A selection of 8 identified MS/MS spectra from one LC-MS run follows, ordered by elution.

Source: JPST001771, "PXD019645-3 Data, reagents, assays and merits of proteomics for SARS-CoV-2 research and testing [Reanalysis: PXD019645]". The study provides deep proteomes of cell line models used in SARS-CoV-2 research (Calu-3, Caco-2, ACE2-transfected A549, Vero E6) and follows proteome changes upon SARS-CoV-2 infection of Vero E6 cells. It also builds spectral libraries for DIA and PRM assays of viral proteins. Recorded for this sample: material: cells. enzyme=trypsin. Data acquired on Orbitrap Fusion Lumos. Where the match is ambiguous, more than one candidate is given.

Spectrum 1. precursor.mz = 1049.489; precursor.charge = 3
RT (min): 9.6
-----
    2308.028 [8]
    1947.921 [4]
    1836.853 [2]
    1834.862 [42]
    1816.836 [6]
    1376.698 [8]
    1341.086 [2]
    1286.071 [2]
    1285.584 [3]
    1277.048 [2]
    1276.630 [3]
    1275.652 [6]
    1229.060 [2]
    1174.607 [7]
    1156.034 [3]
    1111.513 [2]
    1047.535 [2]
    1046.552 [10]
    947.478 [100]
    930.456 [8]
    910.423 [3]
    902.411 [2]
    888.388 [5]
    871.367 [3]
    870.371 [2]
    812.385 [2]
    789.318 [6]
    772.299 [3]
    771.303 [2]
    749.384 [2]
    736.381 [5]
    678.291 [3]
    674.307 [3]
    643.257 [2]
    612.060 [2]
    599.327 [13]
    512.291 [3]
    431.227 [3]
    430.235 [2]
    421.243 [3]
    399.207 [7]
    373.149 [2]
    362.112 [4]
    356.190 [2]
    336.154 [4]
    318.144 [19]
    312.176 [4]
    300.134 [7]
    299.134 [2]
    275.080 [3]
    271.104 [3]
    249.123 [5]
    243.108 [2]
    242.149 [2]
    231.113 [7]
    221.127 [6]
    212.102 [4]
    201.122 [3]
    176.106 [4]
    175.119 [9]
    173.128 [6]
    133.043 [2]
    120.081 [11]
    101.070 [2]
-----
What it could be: {"FTSLQNFSNC(+57.02)LPNSC(+57.02)TTQVPNHSLSHR": "99%"}
Calculated mass: 3145.4458 Da
Matched peaks: 175.119 y1 +R, 312.176 y2 +H, 399.207 y3 +S, 512.291 y4 +L, 599.327 y5 +S, 736.381 y6 +H, 947.478 y8 +PN, 1046.552 y9 +V, 1174.607 y10 +Q, 1275.652 y11 +T, 1376.698 y12 +T, 812.385 y14^2 +SC(+57.02), 1834.862 y16 +PN, 1947.921 y17 +L, 1111.513 y19^2 +NC(+57.02), 1285.584 y22^2 +NFS, 249.123 b2 +FT, 336.154 b3 +S, 930.456 y8-17, 1816.836 y16-18, 1277.048 y22-17^2, 1341.086 y23-17^2, 231.113 b2-18, 318.144 b3-18, 431.227 b4-18, 674.307 b6-17, 221.127 a2, 173.128 int. SL-28, 201.122 int. SL, 212.102 int. PN, 242.149 int. LQ, 243.108 int. QN, 275.080 int. NC(+57.02), 299.134 int. PNS, 356.190 int. LQN, 362.112 int. SNC(+57.02), 101.070 Q immonium, 120.081 F immonium, 133.043 C(cam) immonium

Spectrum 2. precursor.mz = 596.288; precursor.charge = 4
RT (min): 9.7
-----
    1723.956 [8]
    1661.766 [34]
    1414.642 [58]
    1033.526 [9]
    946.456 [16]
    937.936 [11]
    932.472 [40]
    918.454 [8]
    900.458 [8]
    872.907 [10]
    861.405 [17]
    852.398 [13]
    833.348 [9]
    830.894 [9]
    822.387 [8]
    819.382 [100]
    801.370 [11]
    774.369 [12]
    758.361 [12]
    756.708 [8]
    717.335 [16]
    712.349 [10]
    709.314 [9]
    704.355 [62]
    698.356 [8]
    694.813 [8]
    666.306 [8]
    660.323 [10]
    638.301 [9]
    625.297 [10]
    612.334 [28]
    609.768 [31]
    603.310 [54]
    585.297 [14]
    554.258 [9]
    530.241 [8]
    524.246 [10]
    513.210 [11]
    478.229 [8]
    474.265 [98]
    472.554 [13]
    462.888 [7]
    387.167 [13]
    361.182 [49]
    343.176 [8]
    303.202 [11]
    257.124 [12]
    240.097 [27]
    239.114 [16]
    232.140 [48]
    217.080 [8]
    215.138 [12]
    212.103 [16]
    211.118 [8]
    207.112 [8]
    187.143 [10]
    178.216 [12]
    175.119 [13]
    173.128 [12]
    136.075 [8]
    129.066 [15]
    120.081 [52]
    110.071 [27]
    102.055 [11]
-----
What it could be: {"QQFSGIDEHGHLTIDTELEGR": "99%"}
Calculated mass: 2381.1248 Da
Matched peaks: 175.119 y1 +R, 232.140 y2 +G, 361.182 y3 +E, 474.265 y4 +L, 603.310 y5 +E, 704.355 y6 +T, 819.382 y7 +D, 932.472 y8 +I, 1033.526 y9 +T, 861.405 y15^2, 946.456 y17^2 +GI, 660.323 y18^3 +S, 257.124 b2 +QQ, 343.176 y3-18, 585.297 y5-18, 801.370 y7-18, 852.398 y15-18^2, 937.936 y17-17^2, 239.114 b2-18, 240.097 b2-17, 387.167 b3-17, 530.241 b5-18, 609.768 b11-18^2, 666.306 b12-18^2, 1661.766 b15-17, 830.894 b15-18^2, 187.143 int. LT-28, 215.138 int. LT, 217.080 int. DT, 102.055 E immonium, 110.071 H immonium, 120.081 F immonium

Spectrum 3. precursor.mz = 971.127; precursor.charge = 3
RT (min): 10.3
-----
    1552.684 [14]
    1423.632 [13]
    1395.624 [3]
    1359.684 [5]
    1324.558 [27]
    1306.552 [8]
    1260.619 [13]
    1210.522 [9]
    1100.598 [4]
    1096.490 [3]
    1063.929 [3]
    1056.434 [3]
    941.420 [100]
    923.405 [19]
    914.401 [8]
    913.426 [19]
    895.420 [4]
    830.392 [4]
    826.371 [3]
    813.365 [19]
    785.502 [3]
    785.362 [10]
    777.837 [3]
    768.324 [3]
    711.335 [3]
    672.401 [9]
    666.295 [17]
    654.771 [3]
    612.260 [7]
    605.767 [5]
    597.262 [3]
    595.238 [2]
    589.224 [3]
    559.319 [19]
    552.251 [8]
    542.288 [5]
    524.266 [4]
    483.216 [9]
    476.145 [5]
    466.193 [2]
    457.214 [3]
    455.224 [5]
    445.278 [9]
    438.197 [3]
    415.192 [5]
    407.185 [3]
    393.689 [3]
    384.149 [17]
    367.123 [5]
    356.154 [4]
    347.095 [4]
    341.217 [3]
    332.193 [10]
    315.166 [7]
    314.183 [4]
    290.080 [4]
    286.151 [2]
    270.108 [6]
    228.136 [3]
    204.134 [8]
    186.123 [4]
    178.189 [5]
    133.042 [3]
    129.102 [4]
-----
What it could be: {"EREHNFQPGDNVEVC(+57.02)EGELINLQGK": "99%"}
Calculated mass: 2910.3566 Da
Matched peaks: 204.134 y2 +GK, 332.193 y3 +Q, 445.278 y4 +L, 559.319 y5 +N, 672.401 y6 +I, 785.502 y7 +L, 1100.598 y10 +EGE, 1260.619 y11 +C(+57.02), 1359.684 y12 +V, 286.151 b2 +ER, 415.192 b3 +E, 552.251 b4 +H, 666.295 b5 +N, 813.365 b6 +F, 407.185 b6^2, 941.420 b7 +Q, 1210.522 b10 +PGD, 605.767 b10^2, 1324.558 b11 +N, 1423.632 b12 +V, 1552.684 b13 +E, 826.371 b14^2 +V, 1063.929 b18^2, 129.102 y1-18, 186.123 y2-18, 314.183 y3-18, 315.166 y3-17, 542.288 y5-17, 923.405 b7-18, 597.262 b10-17^2, 1306.552 b11-18, 768.324 b13-17^2, 785.362 a6, 913.426 a7, 228.136 int. IN, 270.108 int. PGD, 290.080 int. C(+57.02)E, 341.217 int. LIN, 384.149 int. PGDN, 476.145 int. C(+57.02)EGE, 483.216 int. PGDNV, 612.260 int. PGDNVE, 133.042 C(cam) immonium

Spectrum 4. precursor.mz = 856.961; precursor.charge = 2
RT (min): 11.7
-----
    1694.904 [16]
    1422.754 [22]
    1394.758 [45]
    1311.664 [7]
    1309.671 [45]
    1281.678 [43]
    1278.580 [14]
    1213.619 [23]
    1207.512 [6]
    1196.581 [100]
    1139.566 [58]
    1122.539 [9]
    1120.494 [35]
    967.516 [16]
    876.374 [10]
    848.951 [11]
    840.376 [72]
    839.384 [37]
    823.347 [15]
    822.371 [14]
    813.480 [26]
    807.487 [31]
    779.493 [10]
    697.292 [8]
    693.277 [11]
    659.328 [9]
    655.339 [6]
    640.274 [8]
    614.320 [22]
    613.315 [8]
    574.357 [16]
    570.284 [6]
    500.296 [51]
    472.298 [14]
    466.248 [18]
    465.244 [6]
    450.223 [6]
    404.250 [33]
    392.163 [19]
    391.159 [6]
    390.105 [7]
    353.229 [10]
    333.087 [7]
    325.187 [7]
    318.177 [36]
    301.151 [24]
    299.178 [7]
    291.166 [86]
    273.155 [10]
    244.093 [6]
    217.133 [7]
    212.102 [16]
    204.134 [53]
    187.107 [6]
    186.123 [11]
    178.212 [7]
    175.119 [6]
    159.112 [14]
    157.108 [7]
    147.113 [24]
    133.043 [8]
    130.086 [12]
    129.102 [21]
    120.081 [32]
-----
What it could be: {"RPVFPPLC(+57.02)GDGLLSGK": "99%"}
Calculated mass: 1711.9080 Da
Matched peaks: 147.113 y1 +K, 204.134 y2 +G, 291.166 y3 +S, 404.250 y4 +L, 574.357 y6 +GL, 1213.619 y12, 353.229 b3 +RPV, 500.296 b4 +F, 807.487 b7 +PPL, 967.516 b8 +C(+57.02), 1139.566 b10 +GD, 570.284 b10^2, 1196.581 b11 +G, 1309.671 b12 +L, 655.339 b12^2, 1422.754 b13 +L, 129.102 y1-18, 130.086 y1-17, 186.123 y2-18, 187.107 y2-17, 273.155 y3-18, 1122.539 b10-17, 779.493 a7, 1281.678 a12, 1394.758 a13, 333.087 int. C(+57.02)GD, 390.105 int. C(+57.02)GDG, 640.274 int. PPLC(+57.02)GD, 120.081 F immonium, 133.043 C(cam) immonium

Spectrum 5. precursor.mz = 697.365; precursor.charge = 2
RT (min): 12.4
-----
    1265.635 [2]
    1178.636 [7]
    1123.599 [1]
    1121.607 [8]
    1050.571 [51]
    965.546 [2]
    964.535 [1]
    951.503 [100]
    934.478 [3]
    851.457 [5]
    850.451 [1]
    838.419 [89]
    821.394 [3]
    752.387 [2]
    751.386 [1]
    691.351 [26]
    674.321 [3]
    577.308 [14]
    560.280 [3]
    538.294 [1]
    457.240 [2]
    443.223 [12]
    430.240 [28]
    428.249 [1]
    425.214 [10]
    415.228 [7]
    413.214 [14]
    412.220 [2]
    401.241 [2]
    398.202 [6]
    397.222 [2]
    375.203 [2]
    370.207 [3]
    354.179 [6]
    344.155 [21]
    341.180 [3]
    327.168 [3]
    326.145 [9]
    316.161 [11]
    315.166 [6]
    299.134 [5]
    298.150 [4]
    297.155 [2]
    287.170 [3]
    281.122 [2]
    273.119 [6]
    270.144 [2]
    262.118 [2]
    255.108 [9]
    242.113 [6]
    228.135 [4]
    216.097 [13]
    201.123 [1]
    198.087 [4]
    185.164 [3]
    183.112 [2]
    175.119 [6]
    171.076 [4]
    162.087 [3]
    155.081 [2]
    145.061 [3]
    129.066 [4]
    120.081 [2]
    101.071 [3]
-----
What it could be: {"GASGAVIFNFPGTR": "99%"}
Calculated mass: 1392.7150 Da
Matched peaks: 175.119 y1 +R, 430.240 y4 +PGT, 577.308 y5 +F, 691.351 y6 +N, 838.419 y7 +F, 951.503 y8 +I, 1050.571 y9 +V, 1121.607 y10 +A, 1178.636 y11 +G, 129.066 b2 +GA, 216.097 b3 +S, 273.119 b4 +G, 344.155 b5 +A, 443.223 b6 +V, 316.161 y3-17, 413.214 y4-17, 560.280 y5-17, 674.321 y6-17, 821.394 y7-17, 934.478 y8-17, 198.087 b3-18, 255.108 b4-18, 326.145 b5-18, 425.214 b6-18, 538.294 b7-18, 101.071 a2, 415.228 a6, 145.061 int. SG, 155.081 int. PG, 228.135 int. GAV, 262.118 int. FN, 315.166 int. SGAV, 375.203 int. IFN, 120.081 F immonium

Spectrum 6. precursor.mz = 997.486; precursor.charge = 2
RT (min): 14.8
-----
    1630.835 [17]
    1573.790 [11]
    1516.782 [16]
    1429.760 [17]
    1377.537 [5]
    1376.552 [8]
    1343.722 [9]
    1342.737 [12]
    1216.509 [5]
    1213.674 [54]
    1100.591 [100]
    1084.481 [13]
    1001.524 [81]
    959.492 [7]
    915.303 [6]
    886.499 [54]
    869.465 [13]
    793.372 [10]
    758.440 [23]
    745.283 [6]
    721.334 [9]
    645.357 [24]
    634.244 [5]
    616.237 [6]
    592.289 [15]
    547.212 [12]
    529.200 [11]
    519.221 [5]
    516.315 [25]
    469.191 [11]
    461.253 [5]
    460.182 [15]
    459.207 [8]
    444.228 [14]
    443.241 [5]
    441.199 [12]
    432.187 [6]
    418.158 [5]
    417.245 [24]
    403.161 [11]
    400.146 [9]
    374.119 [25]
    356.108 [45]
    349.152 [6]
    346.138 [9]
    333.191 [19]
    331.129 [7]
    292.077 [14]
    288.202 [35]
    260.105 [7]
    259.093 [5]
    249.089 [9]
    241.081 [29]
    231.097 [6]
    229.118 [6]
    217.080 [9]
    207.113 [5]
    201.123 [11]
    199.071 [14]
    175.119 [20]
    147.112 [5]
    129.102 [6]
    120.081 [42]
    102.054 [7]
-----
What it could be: {"ESFGGSSEIVDQLEVEIR": "99%"}
Calculated mass: 1992.9640 Da
Matched peaks: 175.119 y1 +R, 288.202 y2 +I, 417.245 y3 +E, 516.315 y4 +V, 645.357 y5 +E, 758.440 y6 +L, 886.499 y7 +Q, 1001.524 y8 +D, 1100.591 y9 +V, 1213.674 y10 +I, 1429.760 y12 +SE, 1516.782 y13 +S, 1573.790 y14 +G, 1630.835 y15 +G, 217.080 b2 +ES, 869.465 y7-17, 199.071 b2-18, 346.138 b3-18, 403.161 b4-18, 460.182 b5-18, 547.212 b6-18, 634.244 b7-18, 102.054 a1, 201.123 int. EV-28, 229.118 int. EV, 349.152 int. SFGG, 120.081 F immonium

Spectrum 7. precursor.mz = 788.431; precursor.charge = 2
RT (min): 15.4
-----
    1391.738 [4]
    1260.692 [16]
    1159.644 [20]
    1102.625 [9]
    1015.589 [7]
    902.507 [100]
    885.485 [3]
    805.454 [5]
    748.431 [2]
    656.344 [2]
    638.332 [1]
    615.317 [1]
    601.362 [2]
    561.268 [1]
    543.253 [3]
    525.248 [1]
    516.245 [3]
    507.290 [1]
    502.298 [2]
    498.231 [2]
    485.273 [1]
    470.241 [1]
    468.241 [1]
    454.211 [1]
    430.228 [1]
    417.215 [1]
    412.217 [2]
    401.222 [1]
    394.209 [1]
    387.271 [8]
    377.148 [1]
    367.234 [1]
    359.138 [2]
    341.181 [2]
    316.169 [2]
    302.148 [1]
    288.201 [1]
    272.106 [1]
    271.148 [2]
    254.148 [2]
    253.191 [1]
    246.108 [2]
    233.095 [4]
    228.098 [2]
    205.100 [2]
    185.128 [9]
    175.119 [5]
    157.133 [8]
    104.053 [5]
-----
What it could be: {"ALMTGSLPGFVDVIR": "99%"}
Calculated mass: 1574.8490 Da
Matched peaks: 175.119 y1 +R, 288.201 y2 +I, 387.271 y3 +V, 502.298 y4 +D, 601.362 y5 +V, 748.431 y6 +F, 805.454 y7 +G, 902.507 y8 +P, 1015.589 y9 +L, 1102.625 y10 +S, 1159.644 y11 +G, 1260.692 y12 +T, 1391.738 y13 +M, 185.128 b2 +AL, 316.169 b3 +M, 417.215 b4 +T, 561.268 b6 +GS, 485.273 y4-17, 885.485 y8-17, 543.253 b6-18, 656.344 b7-18, 157.133 a2, 205.100 int. MT-28, 228.098 int. TGS-18, 233.095 int. MT, 246.108 int. TGS, 302.148 int. PGF, 377.148 int. MTGS, 516.245 int. PGFVD, 104.053 M immonium

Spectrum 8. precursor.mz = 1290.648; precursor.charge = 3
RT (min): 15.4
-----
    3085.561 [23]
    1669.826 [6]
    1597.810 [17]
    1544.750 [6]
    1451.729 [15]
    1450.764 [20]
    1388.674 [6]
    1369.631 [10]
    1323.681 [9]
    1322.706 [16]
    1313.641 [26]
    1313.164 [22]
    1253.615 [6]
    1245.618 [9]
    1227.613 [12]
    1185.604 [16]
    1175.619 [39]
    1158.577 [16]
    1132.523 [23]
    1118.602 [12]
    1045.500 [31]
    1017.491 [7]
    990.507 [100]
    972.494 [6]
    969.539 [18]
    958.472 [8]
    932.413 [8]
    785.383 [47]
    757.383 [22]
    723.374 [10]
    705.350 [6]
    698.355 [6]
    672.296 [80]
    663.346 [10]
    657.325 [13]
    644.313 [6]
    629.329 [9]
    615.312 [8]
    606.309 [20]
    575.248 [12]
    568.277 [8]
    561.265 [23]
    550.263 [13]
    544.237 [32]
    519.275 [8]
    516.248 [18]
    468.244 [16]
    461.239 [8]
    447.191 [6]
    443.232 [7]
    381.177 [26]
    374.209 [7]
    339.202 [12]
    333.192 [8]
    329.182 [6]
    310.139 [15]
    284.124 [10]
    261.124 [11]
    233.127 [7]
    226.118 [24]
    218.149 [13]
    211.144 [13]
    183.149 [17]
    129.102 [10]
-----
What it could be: {"IPPDAYQPYLSPGTPQLEFSAFGAFGKPSSLSTAEAK": "90%"}
Calculated mass: 3868.9200 Da
Matched peaks: 218.149 y2 +AK, 519.275 y5 +TAE, 606.309 y6 +S, 990.507 y10, 1118.602 y11 +K, 1175.619 y12 +G, 1322.706 y13 +F, 1450.764 y15 +GA, 1185.604 y23^2, 1313.164 y26^2 +PGT, 3085.561 y30, 211.144 b2 +IP, 657.325 b6, 785.383 b7 +Q, 1045.500 b9 +PY, 1158.577 b10 +L, 1245.618 b11 +S, 1597.810 b15, 129.102 y1-18, 329.182 y3-18, 972.494 y10-18, 1227.613 b11-18, 183.149 a2, 629.329 a6, 757.383 a7, 226.118 int. QP, 233.127 int. PY-28, 261.124 int. PY, 284.124 int. PDA, 310.139 int. PPD, 333.192 int. FGK, 339.202 int. PQL, 374.209 int. PYL, 381.177 int. PPDA, 447.191 int. PDAY, 461.239 int. PYLS, 468.244 int. PQLE, 544.237 int. PPDAY, 575.248 int. PDAYQ, 615.312 int. PQLEF, 672.296 int. PPDAYQ